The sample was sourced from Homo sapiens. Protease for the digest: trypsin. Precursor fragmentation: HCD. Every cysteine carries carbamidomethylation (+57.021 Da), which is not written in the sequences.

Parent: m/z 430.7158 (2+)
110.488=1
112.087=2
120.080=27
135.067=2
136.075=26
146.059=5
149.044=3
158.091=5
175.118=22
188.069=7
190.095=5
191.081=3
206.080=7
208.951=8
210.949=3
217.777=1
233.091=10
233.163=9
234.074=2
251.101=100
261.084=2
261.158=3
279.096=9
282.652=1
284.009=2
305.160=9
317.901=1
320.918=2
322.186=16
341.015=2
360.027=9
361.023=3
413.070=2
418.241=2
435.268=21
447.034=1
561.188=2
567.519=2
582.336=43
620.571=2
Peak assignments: immonium R-NH3 at 112.09 | immonium F at 120.08 | immonium Y at 136.08 | y1-NH3 at 158.09 | y1 at 175.12 | internal FL-CO at 233.16 | a2 at 251.10 | b2-H2O at 261.08 | internal FL at 261.16 | b2 at 279.10 | y2-NH3 at 305.16 | y2 at 322.19 | y3-NH3 at 418.24 | y3 at 435.27 | y4 at 582.34
Candidates, best first:
- DYFLFR 0.90
Modified residues: none; Chemical formula: C43H57N9O10; Error: -6.7 ppm; Share of listed intensity explained: 78%; Protein match: 10 kDa heat shock protein, mitochondrial (HSPE1, P61604); Residues: 87-92; Taxon: Homo sapiens